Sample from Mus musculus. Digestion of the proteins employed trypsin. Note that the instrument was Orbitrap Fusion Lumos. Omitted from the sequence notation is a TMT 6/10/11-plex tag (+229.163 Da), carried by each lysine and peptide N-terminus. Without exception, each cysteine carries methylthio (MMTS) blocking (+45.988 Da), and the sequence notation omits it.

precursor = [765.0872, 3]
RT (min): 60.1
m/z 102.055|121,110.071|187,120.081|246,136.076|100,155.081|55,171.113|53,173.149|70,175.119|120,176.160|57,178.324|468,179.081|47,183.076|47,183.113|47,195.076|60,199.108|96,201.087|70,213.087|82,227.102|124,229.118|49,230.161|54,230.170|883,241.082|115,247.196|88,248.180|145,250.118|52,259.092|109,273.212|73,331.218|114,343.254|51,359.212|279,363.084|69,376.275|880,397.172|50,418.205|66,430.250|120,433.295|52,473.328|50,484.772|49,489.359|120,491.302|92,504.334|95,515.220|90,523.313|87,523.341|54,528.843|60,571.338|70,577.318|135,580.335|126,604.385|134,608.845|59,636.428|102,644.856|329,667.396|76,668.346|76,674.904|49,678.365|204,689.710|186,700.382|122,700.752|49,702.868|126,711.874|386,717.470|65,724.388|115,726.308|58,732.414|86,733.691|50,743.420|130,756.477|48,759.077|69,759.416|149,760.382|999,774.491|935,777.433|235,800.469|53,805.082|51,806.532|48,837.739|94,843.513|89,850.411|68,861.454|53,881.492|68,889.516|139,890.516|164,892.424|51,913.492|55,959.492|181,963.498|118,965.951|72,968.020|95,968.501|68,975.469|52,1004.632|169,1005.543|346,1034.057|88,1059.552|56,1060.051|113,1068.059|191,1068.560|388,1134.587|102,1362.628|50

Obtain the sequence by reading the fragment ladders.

A neutral mass of 2292.240 Da follows from the precursor at m/z 765.0872 with charge 3+.

y ladder (C-terminus first), start = water + proton (19.018):
y1 376.275: +357.257 = K(+229.16)
y2 491.302: +115.027 = D
y3 604.385: +113.083 = L/I
y4 717.470: +113.085 = L/I
y5 774.491: +57.021 = G
y6 889.516: +115.025 = D
What is left from the last y ion to MH+: 1403.73 = a stretch that the mass alone does not identify

With a proton (1.007) as the starting point, the b ladder from the N-terminus reads:
b1 359.212: +358.205 = E with the terminal +229.16
b2 430.250: +71.038 = A
b3 577.318: +147.068 = F
b4 678.365: +101.047 = T
b5 777.433: +99.068 = V
b6 890.516: +113.083 = L/I
b7 1005.543: +115.027 = D
b8 1134.587: +129.044 = maybe E

Across the two ladders, b 1134.587 to the complement of y 889.516: 270.15 = a gap that may be N + R (this step gives no order)

From these steps alone: EAFTVLD<gap 129.044><gap 270.15>DGLLDK. Any L could be I.

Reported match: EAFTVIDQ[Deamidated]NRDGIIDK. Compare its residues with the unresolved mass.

Q[Deamidated] weighs 129.043, for the gap of 129.044.
NR weighs 270.144, for the gap of 270.15.
The whole peptide comes to 2292.237 Da, against 2292.240 measured.

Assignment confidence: 0.90
Competing matches: EAFTVIDQN[Deamidated]RDGIIDK 0.05
Fragment matches (best match):
* 102.055 = Imm-E
* 120.081 = Imm-F
* 171.113 = GI internal
* 229.118 = ID internal
* 230.170 = tag ion
* 331.218 = a(1)
* 359.212 = b(1)
* 376.275 = y(1)
* 430.250 = b(2)
* 491.302 = y(2)
* 515.220 = DQ[Deamidated]NR internal
* 523.313 = y(7) 2+
* 577.318 = b(3)
* 580.335 = y(8) 2+
* 604.385 = y(3)
* 644.856 = y(9) 2+
* 678.365 = b(4)
* 702.868 = b(10) 2+
* 717.470 = y(4)
* 756.477 = y(5)-H2O
* 759.077 = precursor-H2O 3+
* 759.416 = precursor-NH3 3+
* 760.382 = b(11) 2+
* 774.491 = y(5)
* 777.433 = b(5)
* 889.516 = y(6)
* 890.516 = b(6)
* 959.492 = b(15) 2+
* 968.020 = y(15) 2+
* 1005.543 = b(7)
* 1134.587 = b(8)